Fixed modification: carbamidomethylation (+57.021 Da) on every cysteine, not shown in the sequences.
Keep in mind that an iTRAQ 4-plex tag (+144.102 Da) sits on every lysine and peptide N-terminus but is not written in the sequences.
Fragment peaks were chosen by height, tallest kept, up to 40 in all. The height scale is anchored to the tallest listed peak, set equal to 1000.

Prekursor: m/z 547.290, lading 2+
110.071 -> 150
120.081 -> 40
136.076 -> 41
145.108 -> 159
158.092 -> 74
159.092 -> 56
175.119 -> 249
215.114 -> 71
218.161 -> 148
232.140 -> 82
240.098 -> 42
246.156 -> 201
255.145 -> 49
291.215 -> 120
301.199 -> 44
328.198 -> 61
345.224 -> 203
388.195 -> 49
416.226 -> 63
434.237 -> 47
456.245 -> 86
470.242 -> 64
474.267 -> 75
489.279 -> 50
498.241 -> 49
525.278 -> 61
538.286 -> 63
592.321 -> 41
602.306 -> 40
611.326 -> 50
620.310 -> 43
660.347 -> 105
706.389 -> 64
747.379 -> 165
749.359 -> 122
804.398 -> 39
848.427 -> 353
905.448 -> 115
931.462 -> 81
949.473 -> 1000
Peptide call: TTSWELGR
Confidence: 99%
Calculated monoisotopic mass: 1092.5686 Da | Bond coverage: 7 of 7 | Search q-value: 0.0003 | Stretches of unproven order: none
Explained peaks:
110.071 -> 150 [n/a]
120.081 -> 40 [n/a]
136.076 -> 41 [n/a]
145.108 -> 159 [intact tag]
158.092 -> 74 [y1-NH3]
159.092 -> 56 [immonium W]
175.119 -> 249 [y1]
215.114 -> 71 [y2-NH3]
218.161 -> 148 [a1]
232.140 -> 82 [y2]
240.098 -> 42 [n/a]
246.156 -> 201 [b1]
255.145 -> 49 [n/a]
291.215 -> 120 [n/a]
301.199 -> 44 [n/a]
328.198 -> 61 [y3-NH3]
345.224 -> 203 [y3]
388.195 -> 49 [n/a]
416.226 -> 63 [b3-H2O]
434.237 -> 47 [b3]
456.245 -> 86 [n/a]
470.242 -> 64 [n/a]
474.267 -> 75 [y4]
489.279 -> 50 [n/a]
498.241 -> 49 [n/a]
525.278 -> 61 [n/a]
538.286 -> 63 [parent-H2O²⁺]
592.321 -> 41 [a4]
602.306 -> 40 [b4-H2O]
611.326 -> 50 [n/a]
620.310 -> 43 [b4]
660.347 -> 105 [y5]
706.389 -> 64 [n/a]
747.379 -> 165 [y6]
749.359 -> 122 [b5]
804.398 -> 39 [n/a]
848.427 -> 353 [y7]
905.448 -> 115 [n/a]
931.462 -> 81 [n/a]
949.473 -> 1000 [n/a]

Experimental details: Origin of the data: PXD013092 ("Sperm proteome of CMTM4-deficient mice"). Derived from Mus musculus. Conditions of this sample: material: sperm; itraq mix: Cmtm4 knockout and wild type. Digestion was done with trypsin. Spectrometer: Q Exactive.